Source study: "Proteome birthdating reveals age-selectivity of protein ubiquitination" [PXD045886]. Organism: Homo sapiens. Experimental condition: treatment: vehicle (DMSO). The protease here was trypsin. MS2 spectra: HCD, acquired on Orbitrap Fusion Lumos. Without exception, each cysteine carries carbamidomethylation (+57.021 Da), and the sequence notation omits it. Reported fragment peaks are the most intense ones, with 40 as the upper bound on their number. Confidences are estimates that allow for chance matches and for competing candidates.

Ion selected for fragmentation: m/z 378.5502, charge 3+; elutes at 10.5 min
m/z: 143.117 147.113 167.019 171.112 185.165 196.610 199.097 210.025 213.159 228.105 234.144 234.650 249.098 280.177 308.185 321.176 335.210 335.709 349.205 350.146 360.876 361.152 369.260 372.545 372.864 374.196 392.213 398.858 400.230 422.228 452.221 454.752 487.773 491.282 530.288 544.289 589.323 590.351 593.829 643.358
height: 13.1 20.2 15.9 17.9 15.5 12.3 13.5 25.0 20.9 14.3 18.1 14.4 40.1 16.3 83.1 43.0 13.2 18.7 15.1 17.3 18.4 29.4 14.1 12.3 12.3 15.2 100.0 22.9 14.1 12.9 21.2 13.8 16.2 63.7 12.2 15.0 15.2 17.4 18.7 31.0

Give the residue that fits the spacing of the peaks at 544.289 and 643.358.
The two peaks differ by 99.069; this matches valine (V), residue mass 99.068.

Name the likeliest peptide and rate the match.
LGK[GG]MVVASSK 0.99

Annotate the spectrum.
* 392.213 = y4
* 491.282 = y5
* 321.176 = y3
* 643.358 = b5
* 147.113 = y1
* 234.144 = y2
* 171.112 = b2
* 590.351 = y6
* 544.289 = b4
* 143.117 = a2
* 372.545 = parent-H2O+++
* 196.610 = y4++

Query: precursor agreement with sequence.
Against the calculated m/z of 378.5498, the error is +1.2 ppm.